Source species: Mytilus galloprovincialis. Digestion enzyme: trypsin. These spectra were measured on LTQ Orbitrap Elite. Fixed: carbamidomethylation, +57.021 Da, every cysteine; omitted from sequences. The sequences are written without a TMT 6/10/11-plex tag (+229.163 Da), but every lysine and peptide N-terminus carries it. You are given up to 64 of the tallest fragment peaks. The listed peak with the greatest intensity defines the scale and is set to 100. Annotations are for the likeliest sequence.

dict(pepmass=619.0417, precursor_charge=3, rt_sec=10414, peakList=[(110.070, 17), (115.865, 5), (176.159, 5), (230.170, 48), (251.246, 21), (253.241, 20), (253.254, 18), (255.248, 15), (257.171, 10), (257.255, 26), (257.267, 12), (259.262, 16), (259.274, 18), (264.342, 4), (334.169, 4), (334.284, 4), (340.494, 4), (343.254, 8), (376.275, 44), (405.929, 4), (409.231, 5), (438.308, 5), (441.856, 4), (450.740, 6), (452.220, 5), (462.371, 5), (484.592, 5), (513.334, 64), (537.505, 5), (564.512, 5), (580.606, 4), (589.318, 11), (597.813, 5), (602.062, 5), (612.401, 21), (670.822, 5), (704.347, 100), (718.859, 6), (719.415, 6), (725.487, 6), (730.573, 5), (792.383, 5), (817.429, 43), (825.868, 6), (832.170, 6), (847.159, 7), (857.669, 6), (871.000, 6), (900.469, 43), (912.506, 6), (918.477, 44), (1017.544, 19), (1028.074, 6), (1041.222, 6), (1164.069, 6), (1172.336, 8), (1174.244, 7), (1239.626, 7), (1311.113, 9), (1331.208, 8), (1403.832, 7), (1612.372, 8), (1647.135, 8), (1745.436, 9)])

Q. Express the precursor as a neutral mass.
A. M = (m/z − 1.00728) × 3 = 1854.103 Da.

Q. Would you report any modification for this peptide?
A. No reportable modification.

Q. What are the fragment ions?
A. y1 +K at 376.275; y2 +H at 513.334; y2^2 at 257.171; y3 +V at 612.401; y4 +L at 725.487; b1 +I at 343.254; b3 +MD at 589.318; b4 +D at 704.347; b5 +I at 817.429; b6 +T at 918.477; b7 +V at 1017.544; b6-H2O at 900.469; H immonium at 110.070; cleaved tag at 230.170

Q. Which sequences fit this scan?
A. IMDDITVLLVHK (confidence 0.99)

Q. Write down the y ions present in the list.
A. y1, y2, y3 and y4.